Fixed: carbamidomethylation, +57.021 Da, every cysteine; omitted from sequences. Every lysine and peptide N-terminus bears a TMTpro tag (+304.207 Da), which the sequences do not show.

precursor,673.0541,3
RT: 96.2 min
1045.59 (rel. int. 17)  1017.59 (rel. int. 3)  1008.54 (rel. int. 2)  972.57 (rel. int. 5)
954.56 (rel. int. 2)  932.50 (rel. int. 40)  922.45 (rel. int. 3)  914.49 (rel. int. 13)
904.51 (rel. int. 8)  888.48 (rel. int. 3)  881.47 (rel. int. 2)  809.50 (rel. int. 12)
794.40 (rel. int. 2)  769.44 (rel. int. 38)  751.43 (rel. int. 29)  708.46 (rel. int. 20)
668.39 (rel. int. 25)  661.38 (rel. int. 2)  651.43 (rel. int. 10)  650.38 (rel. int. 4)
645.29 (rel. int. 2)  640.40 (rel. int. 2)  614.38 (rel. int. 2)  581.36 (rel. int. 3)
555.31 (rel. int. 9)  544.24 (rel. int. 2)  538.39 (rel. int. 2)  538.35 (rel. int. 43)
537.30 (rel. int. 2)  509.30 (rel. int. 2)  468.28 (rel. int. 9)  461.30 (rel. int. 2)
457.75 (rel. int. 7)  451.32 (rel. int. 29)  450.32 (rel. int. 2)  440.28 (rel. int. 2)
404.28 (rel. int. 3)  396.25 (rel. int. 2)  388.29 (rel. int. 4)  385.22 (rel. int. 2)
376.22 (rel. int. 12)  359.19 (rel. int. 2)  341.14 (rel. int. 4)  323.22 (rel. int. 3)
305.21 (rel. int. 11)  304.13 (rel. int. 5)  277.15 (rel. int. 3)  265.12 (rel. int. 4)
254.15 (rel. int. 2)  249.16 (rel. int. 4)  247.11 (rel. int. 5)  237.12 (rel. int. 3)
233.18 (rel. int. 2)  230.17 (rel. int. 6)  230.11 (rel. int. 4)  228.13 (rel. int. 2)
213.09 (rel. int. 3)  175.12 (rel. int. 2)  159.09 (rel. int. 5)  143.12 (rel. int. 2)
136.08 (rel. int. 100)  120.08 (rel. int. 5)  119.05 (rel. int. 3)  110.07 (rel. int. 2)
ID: YSLTYIYTGLSK
Posterior probability: 0.99
Molecular formula: C83[13C]14H151N15[15N]4O26
Mass error: -1.2 ppm
From protein: Zinc-alpha-2-glycoprotein (AZGP1, P25311)
Organism: Homo sapiens
Neutral mass: 2016.140 Da
Order not fixed by the main ion series: none
Ions assigned:
1045.59 (rel. int. 17)[b6]  1017.59 (rel. int. 3)[a6]  1008.54 (rel. int. 2)[unassigned]  972.57 (rel. int. 5)[y6]
954.56 (rel. int. 2)[y6-H2O]  932.50 (rel. int. 40)[b5]  922.45 (rel. int. 3)[unassigned]  914.49 (rel. int. 13)[b5-H2O]
904.51 (rel. int. 8)[a5]  888.48 (rel. int. 3)[unassigned]  881.47 (rel. int. 2)[unassigned]  809.50 (rel. int. 12)[y5]
794.40 (rel. int. 2)[unassigned]  769.44 (rel. int. 38)[b4]  751.43 (rel. int. 29)[b4-H2O]  708.46 (rel. int. 20)[y4]
668.39 (rel. int. 25)[b3]  661.38 (rel. int. 2)[unassigned]  651.43 (rel. int. 10)[y3]  650.38 (rel. int. 4)[b3-H2O]
645.29 (rel. int. 2)[unassigned]  640.40 (rel. int. 2)[a3]  614.38 (rel. int. 2)[unassigned]  581.36 (rel. int. 3)[unassigned]
555.31 (rel. int. 9)[b2]  544.24 (rel. int. 2)[unassigned]  538.39 (rel. int. 2)[unassigned]  538.35 (rel. int. 43)[y2]
537.30 (rel. int. 2)[b2-H2O]  509.30 (rel. int. 2)[unassigned]  468.28 (rel. int. 9)[b1]  461.30 (rel. int. 2)[unassigned]
457.75 (rel. int. 7)[unassigned]  451.32 (rel. int. 29)[y1]  450.32 (rel. int. 2)[unassigned]  440.28 (rel. int. 2)[a1]
404.28 (rel. int. 3)[unassigned]  396.25 (rel. int. 2)[y5-H2O^2]  388.29 (rel. int. 4)[unassigned]  385.22 (rel. int. 2)[unassigned]
376.22 (rel. int. 12)[unassigned]  359.19 (rel. int. 2)[internal TGLS]  341.14 (rel. int. 4)[unassigned]  323.22 (rel. int. 3)[unassigned]
305.21 (rel. int. 11)[whole tag]  304.13 (rel. int. 5)[unassigned]  277.15 (rel. int. 3)[internal YI]  265.12 (rel. int. 4)[internal TY]
254.15 (rel. int. 2)[unassigned]  249.16 (rel. int. 4)[internal YI-CO]  247.11 (rel. int. 5)[internal TY-H2O]  237.12 (rel. int. 3)[internal TY-CO]
233.18 (rel. int. 2)[unassigned]  230.17 (rel. int. 6)[unassigned]  230.11 (rel. int. 4)[unassigned]  228.13 (rel. int. 2)[unassigned]
213.09 (rel. int. 3)[unassigned]  175.12 (rel. int. 2)[unassigned]  159.09 (rel. int. 5)[unassigned]  143.12 (rel. int. 2)[unassigned]
136.08 (rel. int. 100)[immonium Y]  120.08 (rel. int. 5)[unassigned]  119.05 (rel. int. 3)[unassigned]  110.07 (rel. int. 2)[unassigned]

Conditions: Sample source (organism): Homo sapiens. Protein cleavage by trypsin. Fragmentation: HCD; instrument: Orbitrap Exploris 480.